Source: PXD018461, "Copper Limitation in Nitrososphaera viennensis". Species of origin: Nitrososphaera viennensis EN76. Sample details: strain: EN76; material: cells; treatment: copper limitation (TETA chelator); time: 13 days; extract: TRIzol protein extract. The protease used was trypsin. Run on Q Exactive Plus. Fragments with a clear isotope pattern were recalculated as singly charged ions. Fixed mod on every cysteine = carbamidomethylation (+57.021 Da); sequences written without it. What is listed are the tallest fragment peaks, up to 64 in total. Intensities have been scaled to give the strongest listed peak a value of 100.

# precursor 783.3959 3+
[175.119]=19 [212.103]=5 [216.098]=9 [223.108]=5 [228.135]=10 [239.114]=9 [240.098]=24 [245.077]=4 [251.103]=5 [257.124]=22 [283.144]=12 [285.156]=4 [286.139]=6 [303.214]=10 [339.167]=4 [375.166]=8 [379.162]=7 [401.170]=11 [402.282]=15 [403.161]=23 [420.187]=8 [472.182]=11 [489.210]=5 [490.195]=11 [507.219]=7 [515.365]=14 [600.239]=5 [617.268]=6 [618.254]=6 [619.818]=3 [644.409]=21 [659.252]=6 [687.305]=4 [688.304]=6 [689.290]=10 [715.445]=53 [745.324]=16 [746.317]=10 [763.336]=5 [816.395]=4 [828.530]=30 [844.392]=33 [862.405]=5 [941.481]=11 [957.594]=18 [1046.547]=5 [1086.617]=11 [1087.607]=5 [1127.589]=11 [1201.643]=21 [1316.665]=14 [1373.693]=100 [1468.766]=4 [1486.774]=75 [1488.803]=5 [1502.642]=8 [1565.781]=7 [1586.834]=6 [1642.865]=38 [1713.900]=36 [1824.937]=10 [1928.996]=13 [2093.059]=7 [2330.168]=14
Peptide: QQYSQAGVLGDDEELAEIVKR
Estimated confidence: 99%
Close rivals: -
Precursor mass error: +0.1 ppm | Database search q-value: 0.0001 | Protein match: Large ribosomal subunit protein uL30 (rpl30p, A0A060HK13) | Residues: 135-155 | Protein's organism: Nitrososphaera viennensis | Residues whose order the peaks leave open: none
Annotation:
175.119  y1
303.214  y2
402.282  y3
515.365  y4
644.409  y5
715.445  y6
828.530  y7
1086.617  y9
1201.643  y10
1316.665  y11
1373.693  y12
1486.774  y13
1642.865  y15
1713.900  y16
1928.996  y18
257.124  b2
420.187  b3
507.219  b4
763.336  b7
862.405  b8
1468.766  y13-H2O
1824.937  y17-NH3
239.114  b2-H2O
240.098  b2-NH3
403.161  b3-NH3
489.210  b4-H2O
490.195  b4-NH3
617.268  b5-H2O
618.254  b5-NH3
688.304  b6-H2O
689.290  b6-NH3
745.324  b7-H2O
746.317  b7-NH3
844.392  b8-H2O
1502.642  b14-H2O
216.098  int SQ
223.108  int YS-CO
228.135  int AGV
245.077  int DE
251.103  int YS
286.139  int LGD
379.162  int QYS